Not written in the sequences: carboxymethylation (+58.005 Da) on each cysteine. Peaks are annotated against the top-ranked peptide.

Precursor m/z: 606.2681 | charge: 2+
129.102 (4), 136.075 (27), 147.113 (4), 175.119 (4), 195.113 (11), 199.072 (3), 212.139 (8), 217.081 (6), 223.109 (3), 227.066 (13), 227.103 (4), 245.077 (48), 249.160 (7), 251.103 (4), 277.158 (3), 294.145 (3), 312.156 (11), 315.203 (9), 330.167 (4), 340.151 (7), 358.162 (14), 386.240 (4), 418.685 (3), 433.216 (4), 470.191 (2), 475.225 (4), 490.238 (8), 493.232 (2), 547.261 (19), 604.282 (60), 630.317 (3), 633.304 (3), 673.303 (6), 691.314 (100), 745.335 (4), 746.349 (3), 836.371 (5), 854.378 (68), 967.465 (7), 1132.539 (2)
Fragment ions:
y1 175.119
y5 433.216
y6 490.238
y7 547.261
y8 604.282
y9 691.314
y10 854.378
y11 967.465
b2 245.077
b3 358.162
y9-H2O 673.303
y10-H2O 836.371
y10-H2O²⁺ 418.685
y11-H2O²⁺ 475.225
b2-H2O 227.066
b3-H2O 340.151
a2 217.081
a3 330.167
internal YS-CO 223.109
internal IY-CO 249.160
internal YS 251.103
internal IY 277.158
imm. Y 136.075
Peptide call: EDIYSGGGGGGSR (confidence 0.99)
Chemical formula: C48H74N16O21; Calculated mass: 1210.5214 Da; Mass error: +0.2 ppm; Bonds covered: 8 of 12; Protein match: Heterogeneous nuclear ribonucleoprotein A0 (HNRNPA0, Q13151); Position in protein: 177-189; Taxon: Homo sapiens

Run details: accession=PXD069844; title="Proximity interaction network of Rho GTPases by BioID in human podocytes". Sample: Homo sapiens. Digestion of the proteins employed trypsin. Instrument for these spectra: Orbitrap Fusion.